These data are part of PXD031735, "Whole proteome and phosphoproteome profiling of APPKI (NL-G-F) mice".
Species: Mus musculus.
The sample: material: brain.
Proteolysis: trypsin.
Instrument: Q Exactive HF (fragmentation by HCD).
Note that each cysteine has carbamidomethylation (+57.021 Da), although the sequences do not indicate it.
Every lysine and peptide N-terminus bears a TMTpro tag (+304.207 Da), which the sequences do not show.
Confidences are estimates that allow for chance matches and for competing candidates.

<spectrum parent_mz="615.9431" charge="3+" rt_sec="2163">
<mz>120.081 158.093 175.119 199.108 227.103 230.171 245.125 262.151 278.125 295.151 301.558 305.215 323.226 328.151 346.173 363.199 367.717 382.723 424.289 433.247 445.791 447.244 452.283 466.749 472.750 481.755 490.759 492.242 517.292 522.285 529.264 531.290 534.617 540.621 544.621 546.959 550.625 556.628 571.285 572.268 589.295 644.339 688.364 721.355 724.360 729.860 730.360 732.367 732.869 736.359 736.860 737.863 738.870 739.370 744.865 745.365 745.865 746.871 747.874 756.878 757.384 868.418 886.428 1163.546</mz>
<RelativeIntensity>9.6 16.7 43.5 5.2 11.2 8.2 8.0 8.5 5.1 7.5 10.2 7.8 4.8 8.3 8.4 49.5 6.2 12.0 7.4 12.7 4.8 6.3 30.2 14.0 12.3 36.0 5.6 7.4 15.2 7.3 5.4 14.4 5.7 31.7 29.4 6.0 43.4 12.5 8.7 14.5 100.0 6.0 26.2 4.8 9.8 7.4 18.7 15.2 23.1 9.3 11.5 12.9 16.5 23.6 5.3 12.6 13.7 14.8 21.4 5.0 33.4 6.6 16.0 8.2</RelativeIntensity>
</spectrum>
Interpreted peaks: y1 +R (175.119), y2 +S (262.151), y3 +T (363.199), y4 +E (492.242), y5 +P (589.295), y5^2 (295.151), y6 +V (688.364), b1 +F (452.283), y1-NH3 (158.093), y2-NH3 (245.125), y3-NH3 (346.173), y5-H2O (571.285), y5-NH3 (572.268), y7-H3PO4 (757.384), y8-H3PO4 (886.428), b4-H3PO4^2 (382.723), b5-H3PO4^2 (447.244), a1 (424.289), int(PE-CO) (199.108), int(PE) (227.103), int(PET) (328.151), immonium F (120.081), whole tag (305.215)
Putative peptide: FS[Phospho]SRES[Phospho]VPETSR - uncertain / FSS[Phospho]RES[Phospho]VPETSR - uncertain
The peaks do not settle the modification site.
Observed mass: 1844.807 Da